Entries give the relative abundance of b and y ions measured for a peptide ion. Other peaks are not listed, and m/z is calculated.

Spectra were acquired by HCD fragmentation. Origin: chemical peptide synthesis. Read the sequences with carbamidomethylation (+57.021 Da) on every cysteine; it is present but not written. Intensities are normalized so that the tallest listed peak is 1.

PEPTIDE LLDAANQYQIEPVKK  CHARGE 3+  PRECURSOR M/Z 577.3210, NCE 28
147.113[0.03](y1)  227.175[0.20](b2)  275.208[0.03](y2)  342.202[0.06](b3)  413.239[0.02](b4)
471.329[0.14](y4)  484.277[0.01](b5)  502.792[0.01](y8++)  566.822[0.01](y9++)  598.320[0.01](b6)
600.372[0.05](y5)  623.843[0.07](y10++)  659.362[0.11](y11++)  694.880[0.14](y12++)  713.456[0.06](y6)
726.378[0.02](b7)  752.394[1.00](y13++)  808.936[0.24](y14++)  841.514[0.07](y7)  889.441[0.01](b8)
1004.578[0.06](y8)  1017.500[0.01](b9)  1132.636[0.02](y9)  1246.679[0.01](y10)  1317.716[0.01](y11)

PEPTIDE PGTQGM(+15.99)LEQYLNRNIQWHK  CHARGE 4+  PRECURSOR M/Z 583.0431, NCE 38
147.113[0.71](y1)  155.081[0.29](b2)  256.129[0.17](b3)  284.172[1.00](y2)  384.188[0.50](b4)
441.209[0.96](b5)  470.251[0.44](y3)  548.294[0.23](y8++)  588.245[0.80](b6)  598.310[0.16](y4)
604.836[0.34](y9++)  686.368[0.76](y10++)  701.329[0.44](b7)  711.394[0.09](y5)  750.397[0.65](y11++)
814.918[0.27](y12++)  825.437[0.13](y6)  830.371[0.10](b8)  871.460[0.17](y13++)

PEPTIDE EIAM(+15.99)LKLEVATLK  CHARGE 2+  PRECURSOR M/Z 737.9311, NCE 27
147.113[0.42](y1)  243.134[0.11](b2)  260.197[0.40](y2)  314.171[0.05](b3)  361.245[0.18](y3)
432.282[0.15](y4)  461.206[0.21](b4)  522.294[0.03](b9++)  531.350[0.14](y5)  557.812[0.03](b10++)
574.291[0.18](b5)  581.349[0.32](y10++)  608.336[0.04](b11++)  616.868[1.00](y11++)  660.393[0.16](y6)
673.410[0.26](y12++)  702.385[0.09](b6)  773.477[0.43](y7)  901.572[0.40](y8)  944.512[0.11](b8)
1014.656[0.24](y9)  1043.581[0.04](b9)  1114.618[0.11](b10)  1161.691[0.05](y10)  1215.665[0.12](b11)
1328.749[0.03](b12)

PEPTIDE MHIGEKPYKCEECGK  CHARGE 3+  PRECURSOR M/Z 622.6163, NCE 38
147.113[0.32](y1)  204.134[0.31](y2)  269.107[1.00](b2)  364.165[0.63](y3)  382.191[0.17](b3)
493.208[0.17](y4)  585.750[0.08](y9++)  622.250[0.26](y5)  622.799[0.47](b10++)  649.797[0.12](y10++)
742.829[0.16](y12++)  782.281[0.29](y6)  799.371[0.13](y13++)  910.376[0.19](y7)  1170.492[0.53](y9)

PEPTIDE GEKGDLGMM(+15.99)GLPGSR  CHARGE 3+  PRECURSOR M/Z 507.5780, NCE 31
175.119[0.05](y1)  187.071[0.02](b2)  208.616[0.12](y4++)  262.151[0.01](y2)  315.166[0.01](b3)
319.172[0.05](y3)  367.187[0.03](y7++)  372.188[0.01](b4)  394.684[0.01](b8++)  416.225[1.00](y4)
432.707[0.01](y8++)  468.202[0.03](b9++)  487.215[0.03](b5)  496.712[0.02](b10++)  529.309[0.03](y5)
586.331[0.31](y6)  600.299[0.05](b6)  657.320[0.12](b7)  667.831[0.02](y13++)  733.366[0.08](y7)
788.361[0.13](b8)  935.396[0.01](b9)  992.418[0.12](b10)  1105.502[0.01](b11)

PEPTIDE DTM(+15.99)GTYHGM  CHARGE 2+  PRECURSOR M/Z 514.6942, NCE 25
150.058[0.19](y1)  207.080[0.10](y2)  217.082[0.24](b2)  344.139[0.13](y3)  364.117[0.11](b3)
406.657[0.40](y7++)  457.181[0.22](y8++)  507.202[0.20](y4)  608.250[0.16](y5)  665.271[1.00](y6)
685.250[0.08](b6)  812.307[0.56](y7)

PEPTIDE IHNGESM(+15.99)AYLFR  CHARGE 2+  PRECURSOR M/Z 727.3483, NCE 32
175.119[0.16](y1)  251.150[1.00](b2)  322.187[0.05](y2)  365.193[0.13](b3)  435.271[0.06](y3)
598.335[0.05](y4)  669.372[0.06](y5)  670.806[0.58](y11++)  903.439[0.08](y7)  1019.425[0.03](b9)
1032.482[0.03](y8)  1089.503[0.27](y9)  1203.546[0.64](y10)

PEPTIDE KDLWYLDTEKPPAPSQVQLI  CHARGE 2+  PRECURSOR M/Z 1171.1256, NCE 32
132.102[0.07](y1)  244.129[0.21](b2)  245.186[0.04](y2)  357.213[0.31](b3)  373.245[0.06](y3)
543.293[0.30](b4)  695.356[0.02](b11++)  706.356[0.33](b5)  779.401[0.02](b13++)  784.456[0.23](y7)
819.440[0.31](b6)  855.493[0.04](y8)  871.443[0.03](b15++)  934.467[0.27](b7)  935.473[0.24](b16++)
952.546[0.08](y9)  985.007[0.12](b17++)  1035.515[0.13](b8)  1049.036[0.19](b18++)  1049.599[1.00](y10)
1105.578[0.08](b19++)  1164.557[0.20](b9)  1177.694[0.10](y11)  1292.652[0.19](b10)  1306.737[0.04](y12)
1407.784[0.07](y13)  1522.811[0.04](y14)  1557.795[0.03](b13)

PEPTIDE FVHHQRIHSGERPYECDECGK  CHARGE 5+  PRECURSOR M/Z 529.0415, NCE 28
147.113[0.13](y1)  204.134[0.19](y2)  247.144[0.12](b2)  364.165[0.54](y3)  384.203[0.11](b3)
384.636[0.14](y6++)  493.208[0.42](y4)  528.286[0.22](b8++)  582.297[0.18](b14+++)  608.234[0.39](y5)
625.312[1.00](b15+++)  678.655[0.17](b16+++)  716.998[0.37](b17+++)  750.298[0.18](y12++)  760.012[0.17](b18+++)
768.265[0.16](y6)

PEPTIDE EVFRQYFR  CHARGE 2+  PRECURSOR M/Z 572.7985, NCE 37
175.119[1.00](y1)  229.118[0.17](b2)  322.187[0.13](y2)  532.288[0.16](b4)  613.309[0.22](y4)
823.410[0.16](b6)  970.478[0.14](b7)